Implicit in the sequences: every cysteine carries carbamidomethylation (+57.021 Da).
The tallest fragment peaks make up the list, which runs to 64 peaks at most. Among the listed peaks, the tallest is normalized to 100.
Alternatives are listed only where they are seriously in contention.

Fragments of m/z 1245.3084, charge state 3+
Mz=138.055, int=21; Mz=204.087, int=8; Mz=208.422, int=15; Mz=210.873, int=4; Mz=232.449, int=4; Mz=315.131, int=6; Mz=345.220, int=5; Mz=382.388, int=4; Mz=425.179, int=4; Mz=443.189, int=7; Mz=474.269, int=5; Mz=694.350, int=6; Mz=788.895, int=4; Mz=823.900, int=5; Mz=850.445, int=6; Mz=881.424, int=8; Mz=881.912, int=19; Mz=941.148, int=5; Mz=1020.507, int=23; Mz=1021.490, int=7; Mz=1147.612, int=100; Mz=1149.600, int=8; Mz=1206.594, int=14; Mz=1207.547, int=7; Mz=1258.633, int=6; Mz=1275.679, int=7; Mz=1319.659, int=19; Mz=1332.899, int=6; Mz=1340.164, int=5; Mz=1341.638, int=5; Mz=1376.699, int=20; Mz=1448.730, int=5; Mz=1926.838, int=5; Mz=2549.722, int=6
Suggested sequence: [Acetyl]-LIHEQDLEWLQQADVVVAEVTQPSLGVGYELGR
Est. probability: 0.30
Runners-up: other (confidence 0.70)
Explained peaks:
- 315.131: internal-QAD
- 345.220: y(3)
- 443.189: internal-QQAD
- 474.269: y(4)
- 694.350: y(6)
- 823.900: b(13)++
- 850.445: y(8)
- 881.424: b(14)++
- 1020.507: b(8)
- 1147.612: y(11)
- 1206.594: b(9)
- 1258.633: y(12)-NH3
- 1275.679: y(12)
- 1319.659: b(10)
- 1376.699: y(13)

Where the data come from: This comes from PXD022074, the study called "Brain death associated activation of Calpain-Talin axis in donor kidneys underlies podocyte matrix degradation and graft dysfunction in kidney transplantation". Material from Homo sapiens was analysed. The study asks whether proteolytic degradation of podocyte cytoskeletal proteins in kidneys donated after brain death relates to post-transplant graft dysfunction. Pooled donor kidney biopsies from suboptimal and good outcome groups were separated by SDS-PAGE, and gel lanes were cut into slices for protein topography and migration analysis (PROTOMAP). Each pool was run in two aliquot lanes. Digestion enzyme: trypsin. The measurements were made on Q Exactive HF.